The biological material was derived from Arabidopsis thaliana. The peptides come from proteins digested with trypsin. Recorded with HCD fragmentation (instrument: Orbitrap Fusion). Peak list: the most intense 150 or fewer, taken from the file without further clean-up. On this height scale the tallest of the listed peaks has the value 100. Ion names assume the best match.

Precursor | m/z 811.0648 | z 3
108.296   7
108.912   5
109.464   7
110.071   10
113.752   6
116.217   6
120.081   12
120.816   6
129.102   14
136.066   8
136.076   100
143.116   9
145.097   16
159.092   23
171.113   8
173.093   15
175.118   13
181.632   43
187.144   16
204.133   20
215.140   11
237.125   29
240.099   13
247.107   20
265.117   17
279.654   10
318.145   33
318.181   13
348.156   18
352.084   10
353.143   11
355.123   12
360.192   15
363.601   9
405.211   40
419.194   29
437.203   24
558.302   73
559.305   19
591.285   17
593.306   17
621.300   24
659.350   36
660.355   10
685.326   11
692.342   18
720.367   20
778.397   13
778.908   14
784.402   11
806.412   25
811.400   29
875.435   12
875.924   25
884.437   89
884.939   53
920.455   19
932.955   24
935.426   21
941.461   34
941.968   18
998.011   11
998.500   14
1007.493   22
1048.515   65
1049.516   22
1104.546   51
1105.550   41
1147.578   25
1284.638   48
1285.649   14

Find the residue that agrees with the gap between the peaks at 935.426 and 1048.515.
Spacing 113.089 -> leucine or isoleucine (L/I), residue mass 113.084.

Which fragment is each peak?
y2 +GK 204.133, y3 +N 318.181, y4 +S 405.211, y5 +W 591.285, y6 +T 692.342, y8 +NE 935.426, y9 +L 1048.515, y14 2+ 778.397, y16 2+ +PD 884.437, y17 2+ +N 941.461, y18 2+ +L 998.011, b2 +AT 173.093, b4 +YT 437.203, b11 1147.578, b12 +H 1284.638, y1-H2O 129.102, y16-H2O 2+ 875.435, y16-NH3 2+ 875.924, y17-NH3 2+ 932.955, b3-H2O 318.145, b4-H2O 419.194, a2 145.097, int(TL-CO) 187.144, int(TL) 215.140, int(TY-CO) 237.125, int(TY-H2O) 247.107, int(TY) 265.117, int(PDGTIH) 621.300, imm H 110.071, imm Y 136.076, imm W 159.092, y16 2+ 13C 884.939, y17 2+ 13C 941.968, y9 13C 1049.516, b12 13C 1285.649

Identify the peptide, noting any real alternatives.
ATYTLNPDGTIHVLNETWSNGK
Posterior probability: 99%
Lower-ranked matches: none

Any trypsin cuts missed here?
No site was missed.